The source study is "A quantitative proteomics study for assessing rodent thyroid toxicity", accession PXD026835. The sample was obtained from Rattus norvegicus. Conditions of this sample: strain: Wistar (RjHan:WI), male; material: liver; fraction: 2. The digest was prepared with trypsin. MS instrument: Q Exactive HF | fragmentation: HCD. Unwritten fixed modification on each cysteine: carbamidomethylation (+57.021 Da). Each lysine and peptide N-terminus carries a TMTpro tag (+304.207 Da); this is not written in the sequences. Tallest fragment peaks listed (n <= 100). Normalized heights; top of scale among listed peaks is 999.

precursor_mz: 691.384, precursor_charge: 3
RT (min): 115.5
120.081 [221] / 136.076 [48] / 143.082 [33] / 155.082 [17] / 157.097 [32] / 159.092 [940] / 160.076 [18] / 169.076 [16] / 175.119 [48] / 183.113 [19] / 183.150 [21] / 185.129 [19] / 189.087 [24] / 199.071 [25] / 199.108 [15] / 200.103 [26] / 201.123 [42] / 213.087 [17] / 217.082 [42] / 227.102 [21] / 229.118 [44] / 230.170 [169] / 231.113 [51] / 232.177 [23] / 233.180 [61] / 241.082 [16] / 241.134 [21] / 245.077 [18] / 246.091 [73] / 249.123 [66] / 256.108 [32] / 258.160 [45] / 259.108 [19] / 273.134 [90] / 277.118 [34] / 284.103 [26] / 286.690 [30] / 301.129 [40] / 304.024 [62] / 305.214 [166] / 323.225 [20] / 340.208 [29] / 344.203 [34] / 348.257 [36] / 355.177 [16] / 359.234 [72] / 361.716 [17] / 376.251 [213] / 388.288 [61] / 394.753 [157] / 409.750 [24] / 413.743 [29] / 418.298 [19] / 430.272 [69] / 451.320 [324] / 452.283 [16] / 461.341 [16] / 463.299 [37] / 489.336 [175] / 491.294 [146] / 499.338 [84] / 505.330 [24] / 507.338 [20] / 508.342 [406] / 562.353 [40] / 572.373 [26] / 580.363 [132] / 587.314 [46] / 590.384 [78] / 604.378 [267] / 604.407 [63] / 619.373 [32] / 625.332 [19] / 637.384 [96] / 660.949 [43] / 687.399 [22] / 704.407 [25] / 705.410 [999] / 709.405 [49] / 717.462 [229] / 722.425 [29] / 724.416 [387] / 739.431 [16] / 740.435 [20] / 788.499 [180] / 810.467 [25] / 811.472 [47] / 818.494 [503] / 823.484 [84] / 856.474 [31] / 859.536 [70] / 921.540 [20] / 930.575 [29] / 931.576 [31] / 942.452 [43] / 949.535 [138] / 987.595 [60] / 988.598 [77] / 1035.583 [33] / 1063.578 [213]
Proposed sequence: ALTDLMNWVSEGK (99%)
PTMs: only the fixed ones; Share of listed intensity explained: 59%; Bonds covered: 12 of 12; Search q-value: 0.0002
Ion assignments:
451.320  y_1
508.342  y_2
637.384  y_3
724.416  y_4
823.484  y_5
376.251  b_1
489.336  b_2
590.384  b_3
705.410  b_4
818.494  b_5
949.535  b_6
1063.578  b_7
619.373  y_3-H2O
572.373  b_3-H2O
687.399  b_4-H2O
348.257  a_1
461.341  a_2
921.540  a_6
1035.583  a_7
189.087  int(TD-CO)
199.071  int(TD-H2O)
201.123  int(DL-CO)
217.082  int(TD)
229.118  int(DL)
246.091  int(MN)
273.134  int(NW-CO)
301.129  int(NW)
159.092  immonium W
305.214  intact tag